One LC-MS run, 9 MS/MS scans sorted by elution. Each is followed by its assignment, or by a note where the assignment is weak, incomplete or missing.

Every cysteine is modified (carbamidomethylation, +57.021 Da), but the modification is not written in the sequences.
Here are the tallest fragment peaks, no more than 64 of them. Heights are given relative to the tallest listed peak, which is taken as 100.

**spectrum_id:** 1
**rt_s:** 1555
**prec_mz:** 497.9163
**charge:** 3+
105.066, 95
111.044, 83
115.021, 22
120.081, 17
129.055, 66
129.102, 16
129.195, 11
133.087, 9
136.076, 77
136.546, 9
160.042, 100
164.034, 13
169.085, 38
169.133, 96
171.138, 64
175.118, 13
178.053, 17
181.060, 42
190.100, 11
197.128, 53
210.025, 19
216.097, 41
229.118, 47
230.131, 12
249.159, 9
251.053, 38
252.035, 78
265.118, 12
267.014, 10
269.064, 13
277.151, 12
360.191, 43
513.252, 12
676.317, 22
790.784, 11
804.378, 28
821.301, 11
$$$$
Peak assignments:
- 175.118: y1
- 513.252: y4
- 676.317: y5
- 804.378: y6
- 216.097: b2
- 136.076: immonium Y
Candidate sequences: {"SQPVYIQYSNHR": "90%"}
Calculated mass: 1490.7266 Da | Observed mass: 1490.727 Da

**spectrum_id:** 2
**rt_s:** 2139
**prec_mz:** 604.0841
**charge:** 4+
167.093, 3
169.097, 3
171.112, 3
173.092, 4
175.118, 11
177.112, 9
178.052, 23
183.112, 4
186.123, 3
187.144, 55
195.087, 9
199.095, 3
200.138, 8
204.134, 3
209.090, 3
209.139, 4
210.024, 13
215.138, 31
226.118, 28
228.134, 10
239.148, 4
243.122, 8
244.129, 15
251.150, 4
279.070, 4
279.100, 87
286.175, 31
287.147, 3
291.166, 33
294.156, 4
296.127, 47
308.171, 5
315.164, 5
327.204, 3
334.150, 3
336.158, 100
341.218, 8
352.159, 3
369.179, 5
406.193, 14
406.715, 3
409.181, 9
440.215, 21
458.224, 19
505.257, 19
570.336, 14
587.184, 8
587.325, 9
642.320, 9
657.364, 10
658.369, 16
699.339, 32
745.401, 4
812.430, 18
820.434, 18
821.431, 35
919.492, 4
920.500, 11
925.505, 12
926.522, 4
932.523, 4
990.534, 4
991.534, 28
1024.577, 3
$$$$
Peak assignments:
- 204.134: y2
- 291.166: y3
- 406.193: y4
- 505.257: y5
- 642.320: y6
- 699.339: y7
- 812.430: y8
- 406.715: y8++
- 925.505: y9
- 1024.577: y10
- 458.224: b4
- 186.123: y2-H2O
- 195.087: y4-NH3++
- 244.129: y5-H2O++
- 369.179: b3-H2O
- 440.215: b4-H2O
- 294.156: GHV internal
- 308.171: IGH internal
- 315.164: DKA internal
- 327.204: NIV internal
- 341.218: LNI internal
- 352.159: HVD internal
- 409.181: GHVD internal
Candidate sequences: {"(ac)-TDKAPQKTHLNIVIIGHVDSGK": "90%"}
Calculated mass: 2412.3125 Da | Observed mass: 2412.307 Da

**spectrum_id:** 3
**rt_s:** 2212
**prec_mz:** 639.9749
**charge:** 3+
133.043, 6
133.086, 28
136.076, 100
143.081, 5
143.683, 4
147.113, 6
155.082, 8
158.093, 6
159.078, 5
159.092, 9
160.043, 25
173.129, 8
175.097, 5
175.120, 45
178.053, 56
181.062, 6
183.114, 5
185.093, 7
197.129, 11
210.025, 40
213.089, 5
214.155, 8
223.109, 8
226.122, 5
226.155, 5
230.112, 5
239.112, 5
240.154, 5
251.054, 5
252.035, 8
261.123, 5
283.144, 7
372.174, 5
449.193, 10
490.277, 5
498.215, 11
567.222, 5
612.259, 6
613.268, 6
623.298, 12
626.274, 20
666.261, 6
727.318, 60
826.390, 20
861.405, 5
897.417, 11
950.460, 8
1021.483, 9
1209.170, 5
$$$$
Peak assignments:
- 175.120: y1
- 498.215: y3
- 626.274: y4
- 727.318: y5
- 826.390: y6
- 897.417: y7
- 950.460: b8
- 158.093: y1-NH3
- 861.405: b7-H2O
- 143.081: AA internal
- 230.112: TQ internal
- 133.043: immonium C(cam)
- 136.076: immonium Y
Candidate sequences: {"EYRDLTTAAAVTQCYR": "90%"}
Calculated mass: 1916.9051 Da | Observed mass: 1916.903 Da

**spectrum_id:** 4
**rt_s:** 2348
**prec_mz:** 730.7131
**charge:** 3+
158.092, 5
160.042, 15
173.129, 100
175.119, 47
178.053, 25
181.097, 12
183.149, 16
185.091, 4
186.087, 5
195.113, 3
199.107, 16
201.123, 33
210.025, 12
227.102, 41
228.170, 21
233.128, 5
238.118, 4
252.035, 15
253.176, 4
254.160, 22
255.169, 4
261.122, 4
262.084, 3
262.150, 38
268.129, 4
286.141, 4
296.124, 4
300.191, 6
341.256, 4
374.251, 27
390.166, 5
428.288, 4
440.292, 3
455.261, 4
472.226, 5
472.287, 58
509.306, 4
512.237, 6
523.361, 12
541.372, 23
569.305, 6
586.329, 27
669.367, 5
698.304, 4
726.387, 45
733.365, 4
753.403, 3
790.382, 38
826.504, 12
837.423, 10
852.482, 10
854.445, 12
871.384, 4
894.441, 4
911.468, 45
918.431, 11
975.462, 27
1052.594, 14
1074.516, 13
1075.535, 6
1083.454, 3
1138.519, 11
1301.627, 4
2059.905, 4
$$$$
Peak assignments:
- 175.119: y1
- 262.150: y2
- 472.287: y4
- 586.329: y5
- 733.365: y6
- 790.382: y7
- 918.431: y8
- 975.462: y9
- 1138.519: y10
- 201.123: b2
- 300.191: b3
- 428.288: b4
- 541.372: b5
- 826.504: b8
- 1052.594: b10
- 158.092: y1-NH3
- 455.261: y4-NH3
- 569.305: y5-NH3
- 669.367: y6-CH4SO
- 726.387: y7-CH4SO
- 854.445: y8-CH4SO
- 911.468: y9-CH4SO
- 523.361: b5-H2O
- 173.129: a2
- 181.097: PT-H2O internal
- 185.091: SP internal
- 186.087: GQ internal
- 199.107: PT internal
- 227.102: PE internal
- 228.170: VK internal
- 262.084: M(ox)N internal
- 268.129: PTS-H2O internal
- 286.141: PTS internal
- 341.256: IVK internal
- 390.166: PEY internal
- 512.237: PTSPE internal
Candidate sequences: {"SIVKLPTSPEYGQGM(ox)NPISR": "99%"}
Calculated mass: 2189.1151 Da | Observed mass: 2189.117 Da

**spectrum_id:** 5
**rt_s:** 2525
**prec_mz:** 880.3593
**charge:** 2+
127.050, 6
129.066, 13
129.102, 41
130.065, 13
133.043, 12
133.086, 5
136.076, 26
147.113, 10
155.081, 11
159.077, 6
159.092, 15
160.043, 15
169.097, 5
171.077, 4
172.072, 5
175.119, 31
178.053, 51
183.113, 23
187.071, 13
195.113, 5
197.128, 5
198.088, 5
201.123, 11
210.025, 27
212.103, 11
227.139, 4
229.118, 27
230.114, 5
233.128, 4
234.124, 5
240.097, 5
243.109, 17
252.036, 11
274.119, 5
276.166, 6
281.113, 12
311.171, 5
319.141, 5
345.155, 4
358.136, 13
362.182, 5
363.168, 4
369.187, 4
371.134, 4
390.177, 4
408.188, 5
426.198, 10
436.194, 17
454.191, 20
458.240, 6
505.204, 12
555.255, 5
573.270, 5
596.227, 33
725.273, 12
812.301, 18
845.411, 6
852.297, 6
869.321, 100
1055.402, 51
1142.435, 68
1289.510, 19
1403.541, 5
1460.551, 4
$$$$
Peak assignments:
- 175.119: y1
- 276.166: y2
- 436.194: y3
- 596.227: y4
- 725.273: y5
- 812.301: y6
- 869.321: y7
- 1055.402: y8
- 1142.435: y9
- 1289.510: y10
- 1403.541: y11
- 1460.551: y12
- 229.118: b2
- 852.297: y7-NH3
- 454.191: b5-NH3
- 201.123: a2
- 129.066: AG internal
- 159.077: DA-CO internal
- 172.072: GN internal
- 187.071: DA internal
- 243.109: AGN internal
- 274.119: SW internal
- 319.141: GNF internal
- 358.136: DAGN internal
- 390.177: AGNF internal
- 133.043: immonium C(cam)
- 159.092: immonium W
Candidate sequences: {"LDAGNFSWGSECCTR": "99%"}
Calculated mass: 1758.7090 Da | Observed mass: 1758.704 Da

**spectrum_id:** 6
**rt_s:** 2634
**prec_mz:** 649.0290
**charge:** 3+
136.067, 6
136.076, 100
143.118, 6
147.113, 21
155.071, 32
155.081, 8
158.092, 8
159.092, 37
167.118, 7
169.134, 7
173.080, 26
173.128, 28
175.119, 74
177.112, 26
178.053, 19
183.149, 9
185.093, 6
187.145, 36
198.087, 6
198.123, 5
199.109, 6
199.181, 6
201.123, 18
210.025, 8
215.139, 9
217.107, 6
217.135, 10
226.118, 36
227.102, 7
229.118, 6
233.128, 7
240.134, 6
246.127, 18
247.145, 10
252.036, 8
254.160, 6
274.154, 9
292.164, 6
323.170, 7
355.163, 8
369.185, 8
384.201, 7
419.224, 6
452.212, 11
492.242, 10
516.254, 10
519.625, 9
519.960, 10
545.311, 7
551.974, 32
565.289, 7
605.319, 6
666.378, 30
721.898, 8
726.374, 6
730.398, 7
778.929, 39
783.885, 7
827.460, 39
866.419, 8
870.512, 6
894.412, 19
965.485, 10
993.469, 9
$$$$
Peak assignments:
- 175.119: y1
- 545.311: y10++
- 666.378: y12++
- 730.398: y13++
- 778.929: y14++
- 519.625: y14+++
- 827.460: y15++
- 551.974: y15+++
- 292.164: b2
- 565.289: b10++
- 158.092: y1-NH3
- 870.512: y8-NH3
- 721.898: y13-NH3++
- 274.154: b2-H2O
- 323.170: PPQ internal
- 355.163: PQE internal
- 452.212: PPQE internal
- 136.076: immonium Y
- 519.960: y14+++ isotope
Candidate sequences: {"KYPPQEIAMATVTALRR": "90%"}
Calculated mass: 1944.0615 Da | Observed mass: 1944.065 Da

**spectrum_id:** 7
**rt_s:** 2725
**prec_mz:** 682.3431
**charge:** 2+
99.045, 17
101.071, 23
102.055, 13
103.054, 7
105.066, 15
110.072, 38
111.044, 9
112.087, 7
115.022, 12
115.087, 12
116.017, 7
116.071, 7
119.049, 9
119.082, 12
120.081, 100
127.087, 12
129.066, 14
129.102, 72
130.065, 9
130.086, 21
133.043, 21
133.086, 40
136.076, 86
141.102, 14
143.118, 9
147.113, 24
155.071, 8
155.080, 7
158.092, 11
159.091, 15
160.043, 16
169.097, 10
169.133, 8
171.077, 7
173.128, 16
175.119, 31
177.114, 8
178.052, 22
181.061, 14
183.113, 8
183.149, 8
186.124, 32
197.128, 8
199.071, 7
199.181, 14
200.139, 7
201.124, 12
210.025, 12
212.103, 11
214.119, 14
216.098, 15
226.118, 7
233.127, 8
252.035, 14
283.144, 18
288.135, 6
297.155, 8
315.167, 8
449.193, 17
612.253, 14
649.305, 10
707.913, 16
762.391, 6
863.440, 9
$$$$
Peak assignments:
- 175.119: y1
- 649.305: y5
- 762.391: y6
- 863.440: y7
- 214.119: b2
- 315.167: b3
- 158.092: y1-NH3
- 297.155: b3-H2O
- 186.124: a2
- 112.087: immonium R-NH3
- 133.043: immonium C(cam)
- 159.091: immonium W
Candidate sequences: {"NVTWTLSNLCR": "90%"}
Calculated mass: 1362.6714 Da | Observed mass: 1362.672 Da

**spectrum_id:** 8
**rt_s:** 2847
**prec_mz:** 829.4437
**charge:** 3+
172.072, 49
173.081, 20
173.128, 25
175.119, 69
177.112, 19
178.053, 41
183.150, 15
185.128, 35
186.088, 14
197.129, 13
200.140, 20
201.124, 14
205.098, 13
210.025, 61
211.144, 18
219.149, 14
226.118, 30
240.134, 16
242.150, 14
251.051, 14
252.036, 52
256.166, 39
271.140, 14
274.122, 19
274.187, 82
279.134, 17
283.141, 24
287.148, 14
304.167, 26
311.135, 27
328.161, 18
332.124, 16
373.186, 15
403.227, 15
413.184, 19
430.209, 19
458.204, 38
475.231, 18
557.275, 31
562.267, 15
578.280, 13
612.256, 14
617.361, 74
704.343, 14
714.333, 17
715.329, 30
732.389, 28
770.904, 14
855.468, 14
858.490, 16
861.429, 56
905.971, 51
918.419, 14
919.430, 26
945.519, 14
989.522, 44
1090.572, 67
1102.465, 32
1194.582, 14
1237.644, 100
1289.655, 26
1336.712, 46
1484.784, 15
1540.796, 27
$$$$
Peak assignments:
- 175.119: y1
- 475.231: y4
- 861.429: y7
- 1090.572: y9
- 1289.655: y11
- 185.128: b2
- 458.204: y4-NH3
Candidate sequences: {"ALQGWLESLKAAQKTCILQDGR": "65%", "none of these": "35%"}
Observed mass: 2485.309 Da

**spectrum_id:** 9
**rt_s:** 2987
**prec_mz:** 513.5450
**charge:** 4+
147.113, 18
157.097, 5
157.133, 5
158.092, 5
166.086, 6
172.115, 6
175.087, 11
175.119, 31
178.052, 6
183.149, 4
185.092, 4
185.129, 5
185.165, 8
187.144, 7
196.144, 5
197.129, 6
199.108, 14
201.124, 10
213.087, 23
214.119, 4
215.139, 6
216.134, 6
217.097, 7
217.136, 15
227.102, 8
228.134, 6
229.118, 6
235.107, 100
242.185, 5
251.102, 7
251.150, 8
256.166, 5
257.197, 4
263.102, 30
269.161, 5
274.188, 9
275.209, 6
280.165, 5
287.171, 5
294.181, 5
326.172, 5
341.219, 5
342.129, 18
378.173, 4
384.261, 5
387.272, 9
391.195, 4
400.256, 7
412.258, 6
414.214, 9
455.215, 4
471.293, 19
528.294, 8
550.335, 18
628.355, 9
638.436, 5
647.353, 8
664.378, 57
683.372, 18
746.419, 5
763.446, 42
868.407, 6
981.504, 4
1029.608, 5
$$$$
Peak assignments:
- 147.113: y1
- 275.209: y2
- 638.436: y5
- 1029.608: y8
- 628.355: y10++
- 216.134: b2
- 287.171: b3
- 400.256: b4
- 471.293: b5
- 683.372: b7
- 257.197: y2-H2O
- 199.108: b2-NH3
- 269.161: b3-H2O
- 550.335: b6-H2O
Candidate sequences: {"SKALAPDLPEDLYHLIKK": "99%"}
Calculated mass: 2050.1463 Da | Observed mass: 2050.151 Da

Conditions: Origin (species): Xenopus laevis. The study isolates L-bodies, RNA-protein condensates involved in RNA localization in Xenopus oocytes, and characterizes their proteome. Cross-linked stage II oocyte lysate was separated by size-exclusion chromatography, and void-volume fraction pools were immunoprecipitated with antibodies against an hnRNP protein or Staufen, or with control IgG, for LC-MS/MS. Formaldehyde cross-linked oocyte lysate, Sephacryl S400 size-exclusion, immunoprecipitation of void fractions, tryptic digestion, C18 Sep-Pak desalting; 90 min reversed-phase C18 gradient on Agilent 1200 HPLC with Q Exactive Plus. Enzymatic digestion was performed using trypsin.